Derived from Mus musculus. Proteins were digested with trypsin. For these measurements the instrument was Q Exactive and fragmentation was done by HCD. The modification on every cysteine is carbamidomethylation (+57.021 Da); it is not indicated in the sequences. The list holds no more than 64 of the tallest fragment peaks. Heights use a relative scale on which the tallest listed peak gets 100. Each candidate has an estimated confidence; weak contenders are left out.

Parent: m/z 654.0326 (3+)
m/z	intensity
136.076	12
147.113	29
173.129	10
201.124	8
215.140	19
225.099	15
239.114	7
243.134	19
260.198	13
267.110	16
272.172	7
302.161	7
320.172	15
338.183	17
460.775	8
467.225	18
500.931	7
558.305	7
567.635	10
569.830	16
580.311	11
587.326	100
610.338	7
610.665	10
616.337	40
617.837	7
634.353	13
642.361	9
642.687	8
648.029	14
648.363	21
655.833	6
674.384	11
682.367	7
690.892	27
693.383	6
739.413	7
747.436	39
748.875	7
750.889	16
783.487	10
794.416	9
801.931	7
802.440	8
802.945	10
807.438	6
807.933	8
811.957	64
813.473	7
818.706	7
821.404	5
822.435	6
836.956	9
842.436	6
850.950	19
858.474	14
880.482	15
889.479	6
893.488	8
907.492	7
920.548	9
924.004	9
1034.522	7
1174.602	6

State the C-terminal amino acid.
Lysine, K.

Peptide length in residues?
17 residues.

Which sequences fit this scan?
{"LSHELLEAFHNRGPVIK": 0.99}

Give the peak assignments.
147.113 y1, 260.198 y2, 783.487 y7, 920.548 y8, 460.775 y8 2+, 569.830 y10 2+, 634.353 y11 2+, 690.892 y12 2+, 747.436 y13 2+, 811.957 y14 2+, 880.482 y15 2+, 587.326 y15 3+, 924.004 y16 2+, 616.337 y16 3+, 201.124 b2, 338.183 b3, 467.225 b4, 580.311 b5, 822.435 b7, 850.950 b15 2+, 907.492 b16 2+, 802.945 y14-H2O 2+, 320.172 b3-H2O, 842.436 b15-NH3 2+, 173.129 a2, 648.029 precursor-H2O 3+, 648.363 precursor-NH3 3+, 215.140 int(EL-CO), 225.099 int(SH), 239.114 int(HE-CO), 243.134 int(EL), 267.110 int(HE)